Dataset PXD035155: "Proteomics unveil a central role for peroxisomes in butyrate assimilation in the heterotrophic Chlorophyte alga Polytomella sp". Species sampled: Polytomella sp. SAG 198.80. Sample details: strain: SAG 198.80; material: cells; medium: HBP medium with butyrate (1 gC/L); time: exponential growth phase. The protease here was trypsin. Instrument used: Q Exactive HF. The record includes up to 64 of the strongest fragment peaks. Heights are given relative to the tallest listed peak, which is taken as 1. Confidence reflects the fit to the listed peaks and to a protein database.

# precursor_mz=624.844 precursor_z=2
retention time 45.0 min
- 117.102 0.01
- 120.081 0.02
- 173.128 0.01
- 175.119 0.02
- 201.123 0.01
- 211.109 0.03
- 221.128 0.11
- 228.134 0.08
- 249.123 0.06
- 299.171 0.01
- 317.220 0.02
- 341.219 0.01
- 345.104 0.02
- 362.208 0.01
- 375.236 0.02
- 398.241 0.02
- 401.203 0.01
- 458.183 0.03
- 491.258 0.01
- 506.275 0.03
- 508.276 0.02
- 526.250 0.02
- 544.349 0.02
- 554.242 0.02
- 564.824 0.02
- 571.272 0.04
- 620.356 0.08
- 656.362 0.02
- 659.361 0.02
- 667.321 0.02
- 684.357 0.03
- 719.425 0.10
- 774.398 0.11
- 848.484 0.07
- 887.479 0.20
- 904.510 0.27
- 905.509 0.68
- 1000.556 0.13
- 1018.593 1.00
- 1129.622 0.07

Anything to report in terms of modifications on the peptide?
The answer is no.

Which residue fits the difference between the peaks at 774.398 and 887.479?
The spacing of 113.081 matches leucine or isoleucine (L/I), whose residue mass is 113.084.

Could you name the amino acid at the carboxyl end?
Lysine (K)

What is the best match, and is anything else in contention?
TFLLDDNLLGK (0.99)

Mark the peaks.
120.081  imm. F
221.128  a2
249.123  b2
317.220  y3
341.219  int(NLL)
345.104  int(DDN)
362.208  b3
398.241  int(NLLG)
544.349  y5
659.361  y6
774.398  y7
887.479  y8
1000.556  y9
1129.622  y10-18

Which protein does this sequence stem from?
peptidylprolyl isomerase (PPAR00522_LOCUS7762, A0A7S0UYM0, Polytomella parva), residues 208 to 218; number of other genes with the same peptide: 1.

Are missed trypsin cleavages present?
No, none.

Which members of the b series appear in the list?
b2 and b3.

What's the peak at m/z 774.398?
m/z 774.398: y7, the last 7 residues (DDNLLGK), charge 1+.